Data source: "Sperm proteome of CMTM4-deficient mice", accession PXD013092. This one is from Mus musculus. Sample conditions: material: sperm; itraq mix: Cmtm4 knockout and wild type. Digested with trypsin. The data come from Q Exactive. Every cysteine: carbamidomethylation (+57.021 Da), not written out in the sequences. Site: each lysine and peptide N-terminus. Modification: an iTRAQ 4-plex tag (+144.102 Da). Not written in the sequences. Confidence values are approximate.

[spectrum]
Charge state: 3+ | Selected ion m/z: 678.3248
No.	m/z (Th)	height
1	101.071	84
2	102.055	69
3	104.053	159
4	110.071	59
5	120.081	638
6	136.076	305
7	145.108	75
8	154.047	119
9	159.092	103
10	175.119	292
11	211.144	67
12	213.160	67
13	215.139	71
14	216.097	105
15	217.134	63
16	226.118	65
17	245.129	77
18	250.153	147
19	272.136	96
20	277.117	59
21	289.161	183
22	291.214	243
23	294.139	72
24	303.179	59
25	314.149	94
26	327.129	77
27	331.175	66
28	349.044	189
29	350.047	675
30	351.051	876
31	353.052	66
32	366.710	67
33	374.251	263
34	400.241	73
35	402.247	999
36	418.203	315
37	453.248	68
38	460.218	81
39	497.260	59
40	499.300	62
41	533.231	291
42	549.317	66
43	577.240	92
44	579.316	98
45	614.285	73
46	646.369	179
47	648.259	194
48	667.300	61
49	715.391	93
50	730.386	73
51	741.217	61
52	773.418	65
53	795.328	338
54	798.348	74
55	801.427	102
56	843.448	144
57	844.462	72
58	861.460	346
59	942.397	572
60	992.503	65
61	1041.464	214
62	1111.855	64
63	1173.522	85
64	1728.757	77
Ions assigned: imm(Q) 101.071; imm(E) 102.055; imm(M) 104.053; imm(F) 120.081; tag ion 145.108; y_1 175.119; internal SQ 216.097; internal PF-CO 217.134; internal PF 245.129; y_2-NH3 272.136; y_2 289.161; b_2 303.179; a_3 374.251; b_3 402.247; y_3 418.203; internal PFSQ 460.218; b_4 499.300; y_4 533.231; b_5 646.369; y_5 648.259; b_6-H2O 715.391; y_6 795.328; b_7-H2O 843.448; b_7 861.460; y_7 942.397; b_8 992.503; y_8 1041.464
Sequence: TGVPFSQMVFFDDENR 99%
Chemical formula: C88[13C]3H133N22[15N]O28S | Calculated monoisotopic mass: 2031.9482 Da | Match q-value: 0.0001 | Precursor neutral mass: 2031.953 Da